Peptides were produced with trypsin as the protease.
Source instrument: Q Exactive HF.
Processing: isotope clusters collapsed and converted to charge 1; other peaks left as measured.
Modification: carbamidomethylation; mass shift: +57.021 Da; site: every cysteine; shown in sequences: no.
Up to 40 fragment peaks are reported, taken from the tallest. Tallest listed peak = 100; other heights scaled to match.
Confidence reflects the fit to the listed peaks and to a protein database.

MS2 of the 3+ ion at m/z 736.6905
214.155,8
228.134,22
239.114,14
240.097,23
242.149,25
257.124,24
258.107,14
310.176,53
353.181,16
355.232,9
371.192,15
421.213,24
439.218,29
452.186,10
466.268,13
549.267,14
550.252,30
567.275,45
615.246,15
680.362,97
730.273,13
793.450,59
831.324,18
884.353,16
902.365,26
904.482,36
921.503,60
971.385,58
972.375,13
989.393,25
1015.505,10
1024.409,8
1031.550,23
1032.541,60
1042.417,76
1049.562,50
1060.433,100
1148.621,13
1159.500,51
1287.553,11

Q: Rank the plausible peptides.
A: GQEHYDTASAVQQILQEYK [0.99]

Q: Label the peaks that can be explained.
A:
internal-QI-CO: 214.155
internal-VQ: 228.134
internal-QE-H2O: 240.097
internal-QI: 242.149
internal-QQ: 257.124
internal-QE: 258.107
y2: 310.176
internal-LQE-H2O: 353.181
internal-QIL: 355.232
internal-LQE: 371.192
y3-H2O: 421.213
y3: 439.218
b4: 452.186
y4-H2O: 549.267
y4-NH3: 550.252
y4: 567.275
b5: 615.246
y5: 680.362
b6: 730.273
y6: 793.450
b7: 831.324
b8-H2O: 884.353
b8: 902.365
y7-NH3: 904.482
y7: 921.503
b9-H2O: 971.385
b9-NH3: 972.375
b9: 989.393
y8-H2O: 1031.550
y8-NH3: 1032.541
b10-H2O: 1042.417
y8: 1049.562
b10: 1060.433
y9: 1148.621
b11: 1159.500
b12: 1287.553

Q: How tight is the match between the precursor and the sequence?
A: The theoretical value, m/z 736.6904, yields a relative error of +0.1 ppm.